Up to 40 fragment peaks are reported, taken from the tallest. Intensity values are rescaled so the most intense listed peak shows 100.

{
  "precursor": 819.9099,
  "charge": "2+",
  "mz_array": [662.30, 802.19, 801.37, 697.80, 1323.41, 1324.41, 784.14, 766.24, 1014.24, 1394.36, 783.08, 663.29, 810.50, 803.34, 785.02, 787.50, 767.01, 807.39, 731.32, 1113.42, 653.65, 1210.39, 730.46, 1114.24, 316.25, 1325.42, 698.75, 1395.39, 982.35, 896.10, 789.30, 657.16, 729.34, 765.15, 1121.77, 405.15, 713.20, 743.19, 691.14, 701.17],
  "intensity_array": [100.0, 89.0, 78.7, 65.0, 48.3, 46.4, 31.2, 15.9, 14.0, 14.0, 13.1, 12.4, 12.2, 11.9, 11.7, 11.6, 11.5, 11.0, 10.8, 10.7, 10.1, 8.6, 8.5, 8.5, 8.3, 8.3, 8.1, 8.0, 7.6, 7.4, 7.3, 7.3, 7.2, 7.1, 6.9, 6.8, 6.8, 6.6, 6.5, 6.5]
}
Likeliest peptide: MIAPIVDEIAEM[Oxidation]YK [0.90]
Mods: oxidation on M12
Formula: C73H119N15O23S2
Calculated monoisotopic mass: 1637.8045 Da
Backbone bonds with an ion: 5 of 13
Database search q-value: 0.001
Residues whose order the peaks leave open: M1-I2, P4-I5, D7-I9, A10-K14
Identified fragments: 657.16 = y5; 1014.24 = y8 +DEI; 1113.42 = y9 +V; 1323.41 = y11 +PI; 662.30 = y11^2+; 1394.36 = y12 +A; 697.80 = y12^2+; 316.25 = b3 +MIA; 982.35 = b9; 810.50 = p-H2O^2+; 1114.24 = y9 iso1; 1324.41 = y11 iso1; 1395.39 = y12 iso1

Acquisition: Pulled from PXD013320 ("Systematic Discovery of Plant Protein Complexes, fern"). Origin (species): Ceratopteris richardii. Conditions of this sample: run type: fraction series; material: frond extract; extract: native extract, size exclusion chromatography. Proteins were proteolysed with trypsin. MS/MS acquired on Orbitrap Fusion. Fragments were measured at unit resolution, so match them within 0.5 m/z.